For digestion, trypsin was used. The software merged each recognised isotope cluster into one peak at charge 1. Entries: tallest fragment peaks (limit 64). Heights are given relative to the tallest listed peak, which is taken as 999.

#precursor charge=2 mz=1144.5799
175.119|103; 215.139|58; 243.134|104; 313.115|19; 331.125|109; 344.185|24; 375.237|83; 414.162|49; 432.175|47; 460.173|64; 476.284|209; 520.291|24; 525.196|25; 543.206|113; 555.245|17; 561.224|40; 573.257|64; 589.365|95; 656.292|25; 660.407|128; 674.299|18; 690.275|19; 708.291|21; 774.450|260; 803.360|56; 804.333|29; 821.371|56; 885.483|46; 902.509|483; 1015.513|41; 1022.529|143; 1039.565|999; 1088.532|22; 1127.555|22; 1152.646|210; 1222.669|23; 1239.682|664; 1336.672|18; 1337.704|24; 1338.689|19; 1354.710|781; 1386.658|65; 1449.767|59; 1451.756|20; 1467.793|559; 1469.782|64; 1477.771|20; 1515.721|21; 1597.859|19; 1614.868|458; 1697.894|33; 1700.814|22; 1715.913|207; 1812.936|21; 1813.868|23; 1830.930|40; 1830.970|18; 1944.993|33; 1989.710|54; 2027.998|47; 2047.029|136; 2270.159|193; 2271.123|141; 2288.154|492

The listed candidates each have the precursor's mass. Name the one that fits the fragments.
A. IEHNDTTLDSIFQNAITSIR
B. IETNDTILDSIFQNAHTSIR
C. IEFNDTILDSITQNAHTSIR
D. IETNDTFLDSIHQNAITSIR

D
The b and y ion matches total 9 for A, 12 for B, 4 for C and 22 for D.

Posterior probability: 99%
Ions assigned:
| m/z | ion |
|---|---|
| 175.119 | y1+ |
| 375.237 | y3+ |
| 476.284 | y4+ |
| 589.365 | y5+ |
| 660.407 | y6+ |
| 774.450 | y7+ |
| 902.509 | y8+ |
| 1039.565 | y9+ |
| 1152.646 | y10+ |
| 1239.682 | y11+ |
| 1354.710 | y12+ |
| 1467.793 | y13+ |
| 1614.868 | y14+ |
| 1715.913 | y15+ |
| 1830.930 | y16+ |
| 1944.993 | y17+ |
| 243.134 | b2+ |
| 344.185 | b3+ |
| 573.257 | b5+ |
| 674.299 | b6+ |
| 821.371 | b7+ |
| 1386.658 | b12+ |
| 885.483 | y8-NH3+ |
| 1022.529 | y9-NH3+ |
| 1222.669 | y11-NH3+ |
| 1697.894 | y15-H2O+ |
| 1812.936 | y16-H2O+ |
| 555.245 | b5-H2O+ |
| 656.292 | b6-H2O+ |
| 803.360 | b7-H2O+ |
| 215.139 | a2+ |
| 2288.154 | prec+ |
| 313.115 | internal TND-H2O |
| 331.125 | internal TND |
| 432.175 | internal TNDT |